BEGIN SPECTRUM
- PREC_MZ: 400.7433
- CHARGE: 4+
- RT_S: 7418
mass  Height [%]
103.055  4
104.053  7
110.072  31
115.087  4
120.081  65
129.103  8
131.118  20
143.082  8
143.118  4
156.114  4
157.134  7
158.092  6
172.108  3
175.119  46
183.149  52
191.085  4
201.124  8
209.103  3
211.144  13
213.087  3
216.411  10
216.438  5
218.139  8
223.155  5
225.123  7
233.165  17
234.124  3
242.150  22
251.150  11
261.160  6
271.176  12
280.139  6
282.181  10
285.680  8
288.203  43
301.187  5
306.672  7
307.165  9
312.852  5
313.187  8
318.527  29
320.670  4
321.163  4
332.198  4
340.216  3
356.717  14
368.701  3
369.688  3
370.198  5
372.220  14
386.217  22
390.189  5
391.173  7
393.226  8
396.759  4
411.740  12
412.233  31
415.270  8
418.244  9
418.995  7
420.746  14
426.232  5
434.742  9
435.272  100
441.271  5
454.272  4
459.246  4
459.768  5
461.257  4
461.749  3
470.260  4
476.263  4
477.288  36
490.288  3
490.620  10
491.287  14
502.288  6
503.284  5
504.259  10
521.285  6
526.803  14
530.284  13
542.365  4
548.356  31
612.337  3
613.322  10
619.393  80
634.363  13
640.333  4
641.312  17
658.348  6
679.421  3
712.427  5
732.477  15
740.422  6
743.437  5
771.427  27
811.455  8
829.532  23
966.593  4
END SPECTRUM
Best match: LQAAHLHPIAIFIR
Confidence: high
Modifications: none; Formula: C76H122N22O16; Calculated mass: 1598.9409 Da; Mass error: +2.0 ppm; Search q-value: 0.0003; Organism: Homo sapiens; Precursor neutral mass: 1598.944 Da; Stretches of unproven order: L1-Q2, A4-H5
Interpreted peaks:
* 110.072 = imm(H)
* 115.087 = AA-CO internal
* 120.081 = imm(F)
* 143.082 = AA internal
* 158.092 = y1-NH3
* 175.119 = y1
* 183.149 = PI-CO internal
* 209.103 = AH internal
* 211.144 = PI internal
* 218.139 = y3^2
* 223.155 = HL-CO internal
* 225.123 = b2-NH3
* 233.165 = IF-CO internal
* 242.150 = b2
* 251.150 = HL internal
* 261.160 = IF internal
* 271.176 = y2-NH3
* 280.139 = AAH internal
* 282.181 = PIA internal
* 288.203 = y2
* 313.187 = b3
* 332.198 = AIF internal
* 386.217 = b7^2
* 393.226 = AAHL internal
* 415.270 = y7^2
* 418.244 = y3-NH3
* 426.232 = b8-NH3^2
* 434.742 = b8^2
* 435.272 = y3
* 459.246 = AHLH internal
* 491.287 = b9^2
* 504.259 = b5-NH3
* 521.285 = b5
* 526.803 = b10^2
* 548.356 = y4
* 619.393 = y5
* 634.363 = b6
* 732.477 = y6
* 743.437 = a7
* 771.427 = b7
* 829.532 = y7
* 966.593 = y8

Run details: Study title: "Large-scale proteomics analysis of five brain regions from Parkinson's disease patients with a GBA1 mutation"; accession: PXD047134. Organism: Homo sapiens. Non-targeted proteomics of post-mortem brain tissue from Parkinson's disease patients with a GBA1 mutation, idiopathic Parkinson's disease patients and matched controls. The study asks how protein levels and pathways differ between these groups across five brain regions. The sample: material: brain tissue; clinical group: idiopathic Parkinson's disease. Digestion protease: trypsin. Spectra were recorded on Q Exactive HF using HCD fragmentation.